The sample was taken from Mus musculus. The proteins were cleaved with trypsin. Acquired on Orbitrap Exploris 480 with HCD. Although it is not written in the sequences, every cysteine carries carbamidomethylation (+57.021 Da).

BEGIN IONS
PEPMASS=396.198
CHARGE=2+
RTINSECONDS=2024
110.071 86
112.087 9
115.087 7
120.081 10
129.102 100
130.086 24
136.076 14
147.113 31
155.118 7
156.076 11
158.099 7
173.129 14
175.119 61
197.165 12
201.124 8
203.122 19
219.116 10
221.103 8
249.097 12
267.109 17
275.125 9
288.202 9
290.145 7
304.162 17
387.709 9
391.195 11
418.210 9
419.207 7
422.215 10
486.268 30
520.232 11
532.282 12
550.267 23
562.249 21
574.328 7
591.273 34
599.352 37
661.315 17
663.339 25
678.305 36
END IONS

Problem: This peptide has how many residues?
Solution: Residue count: 7.

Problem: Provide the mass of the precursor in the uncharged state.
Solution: The value is 790.381 Da, the product of (m/z − 1.00728) and 2.

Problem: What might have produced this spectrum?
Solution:
1. LSAESER (firm)

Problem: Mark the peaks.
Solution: {"175.119": "y1", "304.162": "y2", "391.195": "y3", "520.232": "y4", "591.273": "y5", "678.305": "y6", "201.124": "b2", "173.129": "a2", "112.087": "Imm-R-NH3"}

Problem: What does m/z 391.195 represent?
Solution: m/z 391.195: y3, the last 3 residues (SER), charge 1+.

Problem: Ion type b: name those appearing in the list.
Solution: b2.